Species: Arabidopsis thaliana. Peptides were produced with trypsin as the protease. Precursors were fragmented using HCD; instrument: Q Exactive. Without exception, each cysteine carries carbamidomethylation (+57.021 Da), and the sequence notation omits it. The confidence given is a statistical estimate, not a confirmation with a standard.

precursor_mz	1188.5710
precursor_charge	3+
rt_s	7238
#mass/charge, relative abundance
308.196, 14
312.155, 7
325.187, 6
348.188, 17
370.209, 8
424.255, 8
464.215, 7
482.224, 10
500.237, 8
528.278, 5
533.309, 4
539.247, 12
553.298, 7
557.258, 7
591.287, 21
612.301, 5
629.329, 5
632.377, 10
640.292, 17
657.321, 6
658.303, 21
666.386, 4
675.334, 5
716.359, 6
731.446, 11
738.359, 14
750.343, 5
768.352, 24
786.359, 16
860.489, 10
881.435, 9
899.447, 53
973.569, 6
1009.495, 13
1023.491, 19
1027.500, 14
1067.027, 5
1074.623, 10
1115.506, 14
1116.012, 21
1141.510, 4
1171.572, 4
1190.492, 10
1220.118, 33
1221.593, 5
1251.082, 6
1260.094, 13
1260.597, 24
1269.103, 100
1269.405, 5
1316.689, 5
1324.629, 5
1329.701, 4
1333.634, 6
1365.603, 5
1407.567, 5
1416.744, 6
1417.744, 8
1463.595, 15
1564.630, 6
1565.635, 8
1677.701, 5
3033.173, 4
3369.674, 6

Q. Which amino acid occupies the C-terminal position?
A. Lysine [K].

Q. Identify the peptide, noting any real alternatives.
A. (-17.03)-QLSSTGTQLQPPIPQVVELTGSES(+79.97)PSTFGWNSK
How sure: 95%

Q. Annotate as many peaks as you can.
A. 308.196 [internal PPI] | 312.155 [b3] | 325.187 [internal PQV] | 348.188 [y3] | 370.209 [internal QLQ] | 424.255 [internal PQVV] | 482.224 [b5-H2O] | 500.237 [b5] | 533.309 [internal PPIPQ] | 539.247 [b6-H2O] | 553.298 [internal PQVVE] | 557.258 [b6] | 591.287 [y5] | 632.377 [internal PPIPQV] | 640.292 [b7-H2O] | 658.303 [b7] | 666.386 [internal PQVVEL] | 738.359 [y6] | 768.352 [b8-H2O] | 786.359 [b8] | 881.435 [b9-H2O] | 899.447 [b9] | 1009.495 [b10-H2O] | 1023.491 [y9] | 1027.500 [b10] | 1115.506 [y20^2] | 1116.012 [y20^2 M+1] | 1171.572 [y22-H3PO4^2] | 1190.492 [y10] | 1220.118 [y23-H3PO4^2] | 1260.094 [y23-H2O^2] | 1260.597 [y23-NH3^2] | 1269.103 [y23^2] | 1316.689 [b13-H2O] | 1324.629 [y24-NH3^2] | 1365.603 [y13-H3PO4] | 1463.595 [y13] | 1564.630 [y14] | 1565.635 [y14 M+1] | 1677.701 [y15]